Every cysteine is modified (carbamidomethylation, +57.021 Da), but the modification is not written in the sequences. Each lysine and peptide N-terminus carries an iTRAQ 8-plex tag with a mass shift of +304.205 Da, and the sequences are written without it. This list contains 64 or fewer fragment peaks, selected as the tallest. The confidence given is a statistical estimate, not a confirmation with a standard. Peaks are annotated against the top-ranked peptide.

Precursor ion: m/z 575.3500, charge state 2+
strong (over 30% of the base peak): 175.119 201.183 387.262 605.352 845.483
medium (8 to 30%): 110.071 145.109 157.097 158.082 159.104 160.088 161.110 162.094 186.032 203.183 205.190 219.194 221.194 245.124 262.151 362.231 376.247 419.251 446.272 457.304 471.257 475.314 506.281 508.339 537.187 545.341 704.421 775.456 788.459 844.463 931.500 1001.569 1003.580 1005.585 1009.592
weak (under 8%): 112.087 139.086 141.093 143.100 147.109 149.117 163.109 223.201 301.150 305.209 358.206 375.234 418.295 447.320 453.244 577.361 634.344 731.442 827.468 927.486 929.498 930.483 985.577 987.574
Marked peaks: {"y1": 175.119, "b4": 605.352, "b1": 362.231, "b5": 704.421, "b6": 775.456, "b3": 506.281, "y2-17": 245.124, "y2": 262.151, "y5": 545.341, "y4": 446.272, "y8": 788.459, "b2": 419.251, "a4": 577.361, "y3-17": 358.206, "R-17 immonium": 112.087, "cleaved tag": 305.209, "y3": 375.234, "y7": 731.442}
Proposed peptide: GGSVVAISR, high
Formula: C42[13C]7H88N15[15N]O15
Calculated monoisotopic mass: 1148.6820 Da
Intensity explained: 28%
From protein: SRP54-type proteins GTP-binding domain-containing protein (PTTT1_LOCUS14542, A0A8J9S3T9)
Organism: Phaeodactylum tricornutum
Residues the ladder does not order: none

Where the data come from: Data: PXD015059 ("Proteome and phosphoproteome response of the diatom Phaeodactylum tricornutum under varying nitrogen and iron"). Species of origin: Phaeodactylum tricornutum. Sample conditions: material: cells. Proteolysis: trypsin. Instrument | LTQ Orbitrap Velos.